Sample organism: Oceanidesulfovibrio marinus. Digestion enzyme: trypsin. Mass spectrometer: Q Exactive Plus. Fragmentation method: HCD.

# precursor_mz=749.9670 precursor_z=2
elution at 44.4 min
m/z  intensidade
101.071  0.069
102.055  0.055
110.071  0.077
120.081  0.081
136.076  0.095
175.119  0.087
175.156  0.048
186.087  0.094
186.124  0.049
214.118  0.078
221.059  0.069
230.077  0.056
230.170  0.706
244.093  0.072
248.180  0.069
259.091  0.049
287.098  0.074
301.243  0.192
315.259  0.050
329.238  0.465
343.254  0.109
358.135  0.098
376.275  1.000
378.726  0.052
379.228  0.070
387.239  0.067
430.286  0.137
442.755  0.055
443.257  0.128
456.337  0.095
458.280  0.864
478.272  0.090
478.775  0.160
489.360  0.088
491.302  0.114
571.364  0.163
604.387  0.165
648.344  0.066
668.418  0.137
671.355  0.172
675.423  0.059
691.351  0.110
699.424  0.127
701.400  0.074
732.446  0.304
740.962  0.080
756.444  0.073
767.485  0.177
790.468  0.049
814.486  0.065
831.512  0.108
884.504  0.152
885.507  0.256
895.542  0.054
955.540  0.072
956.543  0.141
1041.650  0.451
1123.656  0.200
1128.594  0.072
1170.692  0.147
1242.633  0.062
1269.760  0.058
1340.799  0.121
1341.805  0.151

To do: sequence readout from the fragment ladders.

The precursor ion at m/z 749.9670 carries charge 2+, so its neutral mass is 1497.919 Da.

y series | from C-terminus | start H2O + H+ (19.018):
y1 376.275: +357.257 = K(+229.16)
y2 491.302: +115.027 = D
y3 604.387: +113.085 = L/I
y4 675.423: +71.036 = A
y5 732.446: +57.023 = G
y6 831.512: +99.066 = V
y8 1041.650: +210.138 = a mass that would fit L/I + P
y9 1170.692: +129.042 = E
Mass difference, last y ion to MH+: 328.23 = V with the terminal +229.16

b series | from N-terminus | start H+ (1.007):
b1 329.238: +328.231 = V with the terminal +229.16
b2 458.280: +129.042 = E
b4 668.418: +210.138 = a mass that would fit L/I + P
b5 767.485: +99.067 = V
b? 895.542: +128.057 = a mass that would fit Q, or A + G
b? 1123.656: +228.114 = a mass that would fit D + L/I, or E + V
Last b ion to whole peptide (MH+, less water): 357.26 = K(+229.16)

So far the sequence reads [TMT6plex]-VE(210.138 Da)VGALDK[TMT6plex], with masses in place of the unread parts. L is written for L/I.

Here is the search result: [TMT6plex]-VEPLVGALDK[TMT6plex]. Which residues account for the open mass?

210.138 Da is PL, whose residues add up to 210.137.
Whole peptide: calculated 1497.917 Da, measured 1497.919.

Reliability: 99%
What each peak is: y1 (376.275) | y2 (491.302) | y3 (604.387) | y4 (675.423) | y5 (732.446) | y6 (831.512) | y8 (1041.650) | y9 (1170.692) | b1 (329.238) | b2 (458.280) | b4 (668.418) | b5 (767.485) | b7 (895.542) | b9 (1123.656) | y6-17 (814.486) | a1 (301.243) | a2 (430.286) | p-18^2 (740.962) | imm E (102.055) | intact tag (230.170)